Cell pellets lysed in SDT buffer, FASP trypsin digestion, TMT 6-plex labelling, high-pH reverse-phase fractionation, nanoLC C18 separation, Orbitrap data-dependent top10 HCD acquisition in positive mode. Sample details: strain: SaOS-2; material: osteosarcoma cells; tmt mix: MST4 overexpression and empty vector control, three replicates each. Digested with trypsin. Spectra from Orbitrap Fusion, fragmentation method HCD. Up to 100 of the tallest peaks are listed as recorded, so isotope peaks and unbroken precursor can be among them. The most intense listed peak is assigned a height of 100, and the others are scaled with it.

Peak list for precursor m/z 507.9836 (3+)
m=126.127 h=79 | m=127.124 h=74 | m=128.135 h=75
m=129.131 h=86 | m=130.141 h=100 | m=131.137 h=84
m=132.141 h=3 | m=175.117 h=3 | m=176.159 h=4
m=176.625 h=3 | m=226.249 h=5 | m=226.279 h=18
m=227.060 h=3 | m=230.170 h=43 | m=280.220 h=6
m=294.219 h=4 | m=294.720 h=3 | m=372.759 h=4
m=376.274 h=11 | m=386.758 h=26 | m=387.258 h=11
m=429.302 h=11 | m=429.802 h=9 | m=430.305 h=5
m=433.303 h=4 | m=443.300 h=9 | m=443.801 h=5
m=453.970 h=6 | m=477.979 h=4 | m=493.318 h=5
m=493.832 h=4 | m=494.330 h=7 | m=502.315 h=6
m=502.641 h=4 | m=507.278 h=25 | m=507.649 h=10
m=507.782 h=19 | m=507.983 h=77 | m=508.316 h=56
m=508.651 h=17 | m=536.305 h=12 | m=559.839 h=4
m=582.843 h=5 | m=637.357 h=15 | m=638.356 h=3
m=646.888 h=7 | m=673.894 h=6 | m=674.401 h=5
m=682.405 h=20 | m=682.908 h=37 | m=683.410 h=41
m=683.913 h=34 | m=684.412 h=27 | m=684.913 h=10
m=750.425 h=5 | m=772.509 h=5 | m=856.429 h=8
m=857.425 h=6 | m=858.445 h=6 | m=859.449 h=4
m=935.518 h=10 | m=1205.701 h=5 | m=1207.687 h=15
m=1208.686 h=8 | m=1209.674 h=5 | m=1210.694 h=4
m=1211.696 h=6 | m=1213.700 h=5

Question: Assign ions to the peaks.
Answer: tag reporter (130.141), tag reporter (129.131), tag reporter (131.137), tag reporter (126.127), parent+++ (507.983), tag reporter (128.135), tag reporter (127.124), parent+++ 13C (508.316), cleaved tag (230.170), b3++ (386.758), parent+++ 13C2 (508.651), y3 (637.357), y2 (536.305), y1 (376.274), b3++ 13C (387.258), y6 (935.518), b4++ (443.300), parent-NH3+++ (502.315), b3 (772.509), b4++ 13C (443.801), y4 (750.425), b1++ (294.219), b5++ (493.832), tag reporter 13C (132.141), y3 13C (638.356)

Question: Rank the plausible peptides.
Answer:
- [TMT6plex]-K[TMT6plex]ANLTC[Carbamidomethyl]K[TMT6plex] [98%]